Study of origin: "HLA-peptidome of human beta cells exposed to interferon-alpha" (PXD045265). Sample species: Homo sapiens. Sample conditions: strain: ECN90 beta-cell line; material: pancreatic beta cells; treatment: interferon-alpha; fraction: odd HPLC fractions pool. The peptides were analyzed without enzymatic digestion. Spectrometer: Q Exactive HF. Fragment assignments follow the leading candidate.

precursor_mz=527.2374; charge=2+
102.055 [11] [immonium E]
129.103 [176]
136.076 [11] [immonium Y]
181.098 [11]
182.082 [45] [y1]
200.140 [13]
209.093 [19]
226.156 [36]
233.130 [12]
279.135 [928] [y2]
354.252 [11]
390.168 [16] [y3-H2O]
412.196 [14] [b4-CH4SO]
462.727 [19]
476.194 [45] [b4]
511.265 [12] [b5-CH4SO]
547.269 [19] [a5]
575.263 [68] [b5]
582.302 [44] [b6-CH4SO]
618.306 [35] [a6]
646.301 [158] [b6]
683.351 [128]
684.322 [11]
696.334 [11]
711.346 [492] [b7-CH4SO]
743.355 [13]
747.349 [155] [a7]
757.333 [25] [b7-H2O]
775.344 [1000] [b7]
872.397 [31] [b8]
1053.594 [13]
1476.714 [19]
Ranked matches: {"GRM(ox)DVAEPY": "99%"}
Mods: oxidation on M3
Calculated monoisotopic mass: 1052.4597 Da
Mass error: +0.5 ppm
Explained intensity: 86%
Backbone bonds with an ion: 5 of 8
Protein's organism: Homo sapiens
Order not shown by the fragments: G1-D4